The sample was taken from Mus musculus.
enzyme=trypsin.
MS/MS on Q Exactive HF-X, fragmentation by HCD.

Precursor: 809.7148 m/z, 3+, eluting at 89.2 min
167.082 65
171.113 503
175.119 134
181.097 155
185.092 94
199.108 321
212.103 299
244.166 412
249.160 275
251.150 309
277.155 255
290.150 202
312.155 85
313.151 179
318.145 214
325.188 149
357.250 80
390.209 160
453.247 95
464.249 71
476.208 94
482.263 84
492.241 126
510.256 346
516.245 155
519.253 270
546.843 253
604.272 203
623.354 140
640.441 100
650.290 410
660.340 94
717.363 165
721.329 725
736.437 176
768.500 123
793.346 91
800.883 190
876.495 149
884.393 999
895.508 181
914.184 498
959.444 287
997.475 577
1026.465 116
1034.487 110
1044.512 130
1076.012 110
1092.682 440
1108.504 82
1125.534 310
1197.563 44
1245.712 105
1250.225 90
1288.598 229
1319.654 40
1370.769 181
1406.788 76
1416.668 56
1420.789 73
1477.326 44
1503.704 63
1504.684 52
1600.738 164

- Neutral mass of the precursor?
  2426.123 Da, obtained as 3 × (m/z − 1.00728).

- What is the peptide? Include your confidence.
  (-17.03)-QLSPTPGYPSQYQLYAMENTR
Confidence in the match: 99%

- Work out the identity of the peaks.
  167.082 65 int. SP-H2O
171.113 503 int. PT-CO
175.119 134 y1
181.097 155 int. PT-H2O
185.092 94 int. SP
199.108 321 int. PT
212.103 299 unknown
244.166 412 unknown
249.160 275 int. LY-CO
251.150 309 unknown
277.155 255 int. LY
290.150 202 unknown
312.155 85 b3
313.151 179 int. PSQ
318.145 214 int. PGY
325.188 149 unknown
357.250 80 unknown
390.209 160 y3
453.247 95 unknown
464.249 71 unknown
476.208 94 unknown
482.263 84 a5
492.241 126 b5-H2O
510.256 346 b5
516.245 155 int. PTPGY
519.253 270 y4
546.843 253 unknown
604.272 203 int. PSQYQ
623.354 140 unknown
640.441 100 unknown
650.290 410 y5
660.340 94 unknown
717.363 165 unknown
721.329 725 y6
736.437 176 unknown
768.500 123 unknown
793.346 91 unknown
800.883 190 y13²⁺
876.495 149 unknown
884.393 999 y7
895.508 181 unknown
914.184 498 unknown
959.444 287 y16²⁺
997.475 577 y8
1026.465 116 unknown
1034.487 110 unknown
1044.512 130 unknown
1076.012 110 unknown
1092.682 440 unknown
1108.504 82 y9-NH3
1125.534 310 y9
1197.563 44 unknown
1245.712 105 unknown
1250.225 90 unknown
1288.598 229 y10
1319.654 40 unknown
1370.769 181 unknown
1406.788 76 unknown
1416.668 56 y11
1420.789 73 unknown
1477.326 44 unknown
1503.704 63 unknown
1504.684 52 unknown
1600.738 164 y13

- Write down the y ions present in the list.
  y1, y3, y4, y5, y6, y7, y8, y9, y10, y11, y13 and y16.

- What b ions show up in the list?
  b3 and b5.

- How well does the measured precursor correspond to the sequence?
  The theoretical value, m/z 809.7144, yields a relative error of +0.5 ppm.

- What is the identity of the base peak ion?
  The ion observed at m/z 884.393 is y7. It represents the last 7 residues (YAMENTR), charge 1+.